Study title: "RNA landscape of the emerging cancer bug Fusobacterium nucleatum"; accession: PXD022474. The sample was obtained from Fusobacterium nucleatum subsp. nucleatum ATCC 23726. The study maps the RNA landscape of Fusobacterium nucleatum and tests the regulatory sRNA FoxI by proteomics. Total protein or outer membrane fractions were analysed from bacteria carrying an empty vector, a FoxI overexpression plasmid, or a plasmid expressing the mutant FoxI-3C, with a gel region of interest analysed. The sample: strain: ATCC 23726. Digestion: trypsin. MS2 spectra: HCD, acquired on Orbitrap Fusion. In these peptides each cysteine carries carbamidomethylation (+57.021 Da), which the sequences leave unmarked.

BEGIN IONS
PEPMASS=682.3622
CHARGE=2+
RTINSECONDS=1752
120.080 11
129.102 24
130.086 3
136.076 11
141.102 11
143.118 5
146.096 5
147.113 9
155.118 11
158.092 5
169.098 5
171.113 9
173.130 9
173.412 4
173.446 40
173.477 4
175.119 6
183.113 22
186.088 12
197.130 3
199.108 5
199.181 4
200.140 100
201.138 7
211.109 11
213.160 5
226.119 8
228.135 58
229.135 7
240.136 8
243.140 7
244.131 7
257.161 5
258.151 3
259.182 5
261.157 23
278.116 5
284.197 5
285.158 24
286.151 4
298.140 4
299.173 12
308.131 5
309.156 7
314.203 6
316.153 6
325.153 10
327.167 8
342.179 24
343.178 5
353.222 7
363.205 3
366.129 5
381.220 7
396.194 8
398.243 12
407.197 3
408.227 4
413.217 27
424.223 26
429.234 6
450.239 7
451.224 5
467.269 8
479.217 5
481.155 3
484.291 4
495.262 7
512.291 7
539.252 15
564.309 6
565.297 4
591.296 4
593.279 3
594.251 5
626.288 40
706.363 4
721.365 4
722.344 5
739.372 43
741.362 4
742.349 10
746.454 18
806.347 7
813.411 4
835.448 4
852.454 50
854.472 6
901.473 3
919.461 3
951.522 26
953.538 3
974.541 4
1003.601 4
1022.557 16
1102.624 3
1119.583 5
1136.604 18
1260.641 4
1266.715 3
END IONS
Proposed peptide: NLNAVILSDYNK
ID confidence: 99%
Theoretical neutral mass: 1362.7143 Da | Backbone bonds with an ion: 10 of 11
Fragment annotation: 129.102 -> y1-H2O, 130.086 -> y1-NH3, 136.076 -> imm Y, 143.118 -> int(AV-CO), 147.113 -> y1, 158.092 -> int(NA-CO), 171.113 -> int(AV), 186.088 -> int(NA), 200.140 -> a2, 211.109 -> b2-NH3, 213.160 -> int(VI), 228.135 -> b2, 244.131 -> y2-NH3, 261.157 -> y2, 278.116 -> int(YN), 284.197 -> int(AVI), 285.158 -> int(NAV), 298.140 -> int(LSD-H2O), 299.173 -> int(LNA), 316.153 -> int(LSD), 325.153 -> b3-NH3, 342.179 -> b3, 366.129 -> int(SDY), 396.194 -> b4-NH3, 398.243 -> int(LNAV), 407.197 -> y3-NH3, 413.217 -> b4, 424.223 -> y3, 429.234 -> int(ILSD), 479.217 -> int(LSDY), 484.291 -> a5, 495.262 -> b5-NH3, 512.291 -> b5, 539.252 -> y4, 626.288 -> y5, 721.365 -> y6-H2O, 722.344 -> y6-NH3, 739.372 -> y6, 852.454 -> y7, 951.522 -> y8, 1022.557 -> y9, 1119.583 -> y10-NH3, 1136.604 -> y10